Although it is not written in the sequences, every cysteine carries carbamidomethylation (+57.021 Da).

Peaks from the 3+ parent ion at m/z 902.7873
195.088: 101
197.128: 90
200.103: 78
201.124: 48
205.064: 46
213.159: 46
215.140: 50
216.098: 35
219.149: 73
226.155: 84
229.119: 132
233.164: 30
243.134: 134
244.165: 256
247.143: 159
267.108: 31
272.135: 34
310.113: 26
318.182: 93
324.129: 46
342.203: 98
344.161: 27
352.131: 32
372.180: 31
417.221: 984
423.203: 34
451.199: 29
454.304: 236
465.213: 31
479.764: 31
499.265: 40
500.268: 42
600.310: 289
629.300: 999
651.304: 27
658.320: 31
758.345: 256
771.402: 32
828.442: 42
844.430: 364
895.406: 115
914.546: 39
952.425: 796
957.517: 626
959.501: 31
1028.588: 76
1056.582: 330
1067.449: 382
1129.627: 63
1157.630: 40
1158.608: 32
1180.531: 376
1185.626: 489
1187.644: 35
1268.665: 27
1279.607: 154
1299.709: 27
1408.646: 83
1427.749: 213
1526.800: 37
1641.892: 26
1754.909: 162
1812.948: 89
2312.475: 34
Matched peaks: 417.22 (y4), 629.30 (y6 +PD), 758.35 (y7 +E), 895.41 (y8 +H), 952.43 (y9 +G), 1067.45 (y10 +D), 1180.53 (y11 +L), 1279.61 (y12 +V), 1408.65 (y13 +E), 272.14 (b2 +RD), 499.27 (b4 +VQ), 600.31 (b5 +T), 844.43 (b7 +PF), 957.52 (b8 +L), 1056.58 (b9 +V), 1185.63 (b10 +E), 1427.75 (b12 +LE), 1028.59 (a9), 1157.63 (a10), 195.09 (int. GH), 201.12 (int. VE-CO), 213.16 (int. LV), 215.14 (int. EL-CO), 229.12 (int. VE), 243.13 (int. EL), 267.11 (int. HE), 310.11 (int. DGH), 324.13 (int. GHE), 342.20 (int. LVE)
Sequences that fit:
- RDVQTPFLVELEVLDGHEPDGGQR [99%]
Calculated mass: 2705.3409 Da | Precursor error: -0.3 ppm | Explained intensity: 77% | Bond coverage: 16 of 23 | Source protein: Acyl-coenzyme A thioesterase 2, mitochondrial (Acot2, Q9QYR9) | Location: 137-160 | Residues whose order the peaks leave open: R1-D2, V3-Q4, P6-F7, P19-D20, G21-R24

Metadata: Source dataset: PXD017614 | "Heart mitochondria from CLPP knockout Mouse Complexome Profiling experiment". Taxonomy: Mus musculus. The sample: material: heart mitochondria; extract: digitonin, BN-PAGE gel slices. Protein digestion was performed with trypsin. MS used: Q Exactive. The software merged each recognised isotope cluster into one peak at charge 1.